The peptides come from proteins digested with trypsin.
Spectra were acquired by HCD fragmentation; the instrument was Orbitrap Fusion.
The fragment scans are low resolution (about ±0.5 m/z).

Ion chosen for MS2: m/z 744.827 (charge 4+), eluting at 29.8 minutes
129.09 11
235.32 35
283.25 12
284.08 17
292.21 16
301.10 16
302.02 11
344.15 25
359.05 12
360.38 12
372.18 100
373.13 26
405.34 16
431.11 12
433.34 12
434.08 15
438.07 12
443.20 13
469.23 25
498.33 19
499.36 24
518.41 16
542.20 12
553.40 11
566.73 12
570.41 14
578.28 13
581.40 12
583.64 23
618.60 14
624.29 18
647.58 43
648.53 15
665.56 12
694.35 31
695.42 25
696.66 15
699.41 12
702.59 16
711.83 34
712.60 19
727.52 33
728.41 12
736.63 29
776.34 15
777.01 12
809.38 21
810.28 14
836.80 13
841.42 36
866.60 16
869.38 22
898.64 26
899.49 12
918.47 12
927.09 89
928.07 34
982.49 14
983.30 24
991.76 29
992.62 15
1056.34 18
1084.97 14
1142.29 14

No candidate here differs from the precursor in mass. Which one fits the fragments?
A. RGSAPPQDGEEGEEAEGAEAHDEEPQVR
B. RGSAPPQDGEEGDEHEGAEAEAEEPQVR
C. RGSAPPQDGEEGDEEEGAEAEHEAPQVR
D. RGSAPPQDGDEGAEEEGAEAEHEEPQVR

It is C, RGSAPPQDGEEGDEEEGAEAEHEAPQVR.

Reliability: confident
Explained peaks: 129.09 (a(1)+), 235.32 (b(5)++), 301.10 (b(3)+), 344.15 (a(4)+), 372.18 (b(4)+), 373.13 (b(4)+ 13C), 405.34 (b(8)++), 469.23 (b(5)+), 498.33 (b(10)++), 499.36 (y(4)+), 570.41 (y(5)+), 647.58 (y(12)++), 694.35 (b(7)+), 699.41 (y(6)+), 711.83 (y(13)++), 776.34 (y(14)++), 809.38 (b(8)+), 898.64 (y(16)++), 927.09 (y(17)++), 991.76 (y(18)++), 1142.29 (y(21)++)